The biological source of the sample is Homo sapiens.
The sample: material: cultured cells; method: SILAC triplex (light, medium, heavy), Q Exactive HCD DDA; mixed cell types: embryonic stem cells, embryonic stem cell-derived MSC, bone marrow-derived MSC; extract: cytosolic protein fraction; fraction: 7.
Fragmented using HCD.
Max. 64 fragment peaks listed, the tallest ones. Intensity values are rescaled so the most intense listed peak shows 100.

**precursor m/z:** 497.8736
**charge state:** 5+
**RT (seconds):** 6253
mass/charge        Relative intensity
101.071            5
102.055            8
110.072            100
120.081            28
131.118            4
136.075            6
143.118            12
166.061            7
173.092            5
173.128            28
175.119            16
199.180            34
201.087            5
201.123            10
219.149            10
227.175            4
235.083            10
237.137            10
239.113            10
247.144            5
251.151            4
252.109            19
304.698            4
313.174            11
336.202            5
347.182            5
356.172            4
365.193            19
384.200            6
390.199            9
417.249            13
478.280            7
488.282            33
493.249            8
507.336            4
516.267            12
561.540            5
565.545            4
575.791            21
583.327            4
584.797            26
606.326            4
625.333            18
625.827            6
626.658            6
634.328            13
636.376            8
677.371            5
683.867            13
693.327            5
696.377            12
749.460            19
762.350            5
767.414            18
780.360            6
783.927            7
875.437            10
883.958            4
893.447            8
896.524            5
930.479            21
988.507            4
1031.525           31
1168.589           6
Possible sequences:
1. LINHLQAESIVVHTYAAHALER	very strong
Chemical formula: C111H177N33O32 | Precursor mass error: +3.2 ppm | Protein: Exportin-2 (CSE1L, P55060) | Position in protein: 507-528 | Protein's organism: Homo sapiens | Measured neutral mass: 2484.332 Da | Order not shown by the fragments: N3-H4, L5-Q6, A7-E8, S9-I10, L20-E21
Fragment assignments: 110.072: Imm-H, 199.180: a2, 488.282: y4, 1031.525: y9, 173.128: int. SI-CO, 584.797: y10^2+, 575.791: y10-H2O^2+, 930.479: y8, 365.193: int. INH, 252.109: int. NH, 625.333: y5, 767.414: y7, 175.119: y1, 634.328: y11^2+, 683.867: y12^2+, 417.249: y3, 696.377: y6, 516.267: y9^2+, 313.174: y5^2+, 239.113: int. HT, 201.123: int. SI, 390.199: y10^3+, 102.055: Imm-E, 493.249: int. NHLQ, 783.927: y14^2+, 478.280: b4, 1168.589: y10, 136.075: Imm-Y, 201.087: int. AE, 173.092: int. AE-CO, 336.202: int. VVH, 101.071: Imm-Q, 883.958: y16^2+, 251.151: int. HL, 227.175: b2